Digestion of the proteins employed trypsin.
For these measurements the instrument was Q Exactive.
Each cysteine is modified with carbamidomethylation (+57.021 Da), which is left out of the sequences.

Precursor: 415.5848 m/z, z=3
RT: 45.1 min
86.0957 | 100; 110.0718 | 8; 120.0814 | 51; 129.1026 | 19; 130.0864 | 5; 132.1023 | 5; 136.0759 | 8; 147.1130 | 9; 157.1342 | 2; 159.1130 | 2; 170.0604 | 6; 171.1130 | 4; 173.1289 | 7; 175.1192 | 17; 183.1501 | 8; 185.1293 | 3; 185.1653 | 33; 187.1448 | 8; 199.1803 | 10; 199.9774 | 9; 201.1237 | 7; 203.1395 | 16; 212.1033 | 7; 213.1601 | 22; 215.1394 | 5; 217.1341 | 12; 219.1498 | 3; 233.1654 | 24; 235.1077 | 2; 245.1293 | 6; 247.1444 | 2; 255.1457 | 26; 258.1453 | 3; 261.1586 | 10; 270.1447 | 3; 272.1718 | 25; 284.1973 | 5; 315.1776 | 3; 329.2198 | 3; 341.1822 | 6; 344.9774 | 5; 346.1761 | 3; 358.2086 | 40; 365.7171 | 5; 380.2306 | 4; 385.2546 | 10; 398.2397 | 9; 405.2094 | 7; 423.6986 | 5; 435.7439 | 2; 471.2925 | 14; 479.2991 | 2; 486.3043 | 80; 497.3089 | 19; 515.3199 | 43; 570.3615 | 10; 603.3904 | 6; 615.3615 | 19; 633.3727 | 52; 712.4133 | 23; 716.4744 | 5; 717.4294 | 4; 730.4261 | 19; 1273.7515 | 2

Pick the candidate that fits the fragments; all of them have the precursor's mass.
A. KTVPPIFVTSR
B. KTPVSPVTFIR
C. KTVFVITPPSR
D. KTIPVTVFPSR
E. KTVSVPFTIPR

It's E: KTVSVPFTIPR. The b and y ions that match come to 2 for A, 1 for B, 2 for C, 1 for D and 9 for E.

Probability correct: 0.99
Assignments: 86.0957 -> L/I immonium; 120.0814 -> F immonium; 173.1289 -> int TV-CO; 175.1192 -> y1+; 187.1448 -> int TI-CO; 201.1237 -> int TV; 215.1394 -> int TI; 217.1341 -> int PF-CO; 245.1293 -> int PF; 255.1457 -> y2-NH3+; 272.1718 -> y2+; 329.2198 -> b3+; 346.1761 -> int PFT; 365.7171 -> y6++; 385.2546 -> y3+; 398.2397 -> b4-H2O+; 486.3043 -> y4+; 497.3089 -> b5-H2O+; 515.3199 -> b5+; 615.3615 -> y5-H2O+; 633.3727 -> y5+; 712.4133 -> y6-H2O+; 730.4261 -> y6+
Probably mixed in: LFVLPNK/2 at m/z 415.76, with 147.1130 -> y1+; 261.1586 -> b2+; 358.2086 -> y3+; 471.2925 -> y4+; 570.3615 -> y5+; 717.4294 -> y6+